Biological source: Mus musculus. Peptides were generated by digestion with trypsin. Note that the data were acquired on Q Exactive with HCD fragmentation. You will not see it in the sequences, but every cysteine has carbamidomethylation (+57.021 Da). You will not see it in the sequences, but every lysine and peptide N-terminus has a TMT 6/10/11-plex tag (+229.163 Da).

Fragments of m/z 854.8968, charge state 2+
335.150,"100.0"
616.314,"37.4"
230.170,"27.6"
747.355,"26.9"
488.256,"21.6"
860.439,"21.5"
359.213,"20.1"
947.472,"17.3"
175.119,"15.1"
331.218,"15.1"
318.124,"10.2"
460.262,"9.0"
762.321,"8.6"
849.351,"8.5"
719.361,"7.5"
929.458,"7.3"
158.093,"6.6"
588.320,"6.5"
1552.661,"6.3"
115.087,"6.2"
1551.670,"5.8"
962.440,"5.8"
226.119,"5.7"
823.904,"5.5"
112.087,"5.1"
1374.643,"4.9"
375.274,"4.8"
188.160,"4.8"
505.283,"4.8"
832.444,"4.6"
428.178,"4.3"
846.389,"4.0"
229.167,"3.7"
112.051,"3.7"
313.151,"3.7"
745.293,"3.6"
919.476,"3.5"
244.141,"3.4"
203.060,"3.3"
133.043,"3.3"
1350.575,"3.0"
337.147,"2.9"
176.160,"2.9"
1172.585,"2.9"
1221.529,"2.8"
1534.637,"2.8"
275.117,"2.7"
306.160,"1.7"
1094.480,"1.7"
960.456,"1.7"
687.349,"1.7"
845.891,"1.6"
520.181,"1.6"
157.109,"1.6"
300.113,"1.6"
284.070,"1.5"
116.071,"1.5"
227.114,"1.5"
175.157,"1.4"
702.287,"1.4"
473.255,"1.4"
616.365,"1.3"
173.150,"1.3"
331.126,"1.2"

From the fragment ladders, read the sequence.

The precursor, m/z 854.8968 with charge state 2+, has neutral mass 1707.779 Da.

The y ions, taken from the C-terminus, build up from water plus a proton (19.018):
y1 175.119: +156.101 = R
y2 335.150: +160.031 = C(+57.02)
y 762.321: +427.171 = an unresolved gap
y 849.351: +87.030 = S
y 962.440: +113.089 = L/I
y 1221.529: +259.089 = maybe C(+57.02) + V, or M + Q; order not shown
y 1350.575: +129.046 = E
From the final y ion to the whole peptide (MH+): 358.21 = E with the terminal +229.16

b-ion series, N-terminus onward, starting at 1.007 (a proton):
b1 359.213: +358.206 = E with the terminal +229.16
b2 488.256: +129.043 = E
b3 616.314: +128.058 = Q
b4 747.355: +131.041 = M
b5 860.439: +113.084 = L/I
b6 947.472: +87.033 = S
b8 1172.585: +225.113 = maybe P + Q; order not shown
b10 1374.643: +202.058 = maybe A + M, or D + S; order not shown
Going from the last b ion to the whole peptide (MH+ minus water): 316.13 = maybe C(+57.02) + R; order not shown

These steps get as far as EEQMLS[225.113 Da][202.058 Da]CR, leaving the gaps open. Each L may be isoleucine.

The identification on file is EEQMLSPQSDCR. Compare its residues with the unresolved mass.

PQ weighs 225.111, for the gap of 225.113.
SD weighs 202.059, for the gap of 202.058.
Peptide mass: 1707.776 Da (calculated).

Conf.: 99%
Assigned peaks:
175.119  y1+
335.150  y2+
762.321  y6+
849.351  y7+
962.440  y8+
1221.529  y10+
1350.575  y11+
359.213  b1+
488.256  b2+
616.314  b3+
747.355  b4+
860.439  b5+
947.472  b6+
1172.585  b8+
1374.643  b10+
157.109  y1-H2O+
158.093  y1-NH3+
318.124  y2-NH3+
520.181  y4-NH3+
745.293  y6-NH3+
929.458  b6-H2O+
331.218  a1+
460.262  a2+
588.320  a3+
719.361  a4+
832.444  a5+
919.476  a6+
845.891  p-H2O++
846.389  p-NH3++
226.119  internal PQ
313.151  internal SPQ
331.126  internal QSD
428.178  internal PQSD
112.087  R-NH3 immonium
133.043  C(cam) immonium
230.170  whole tag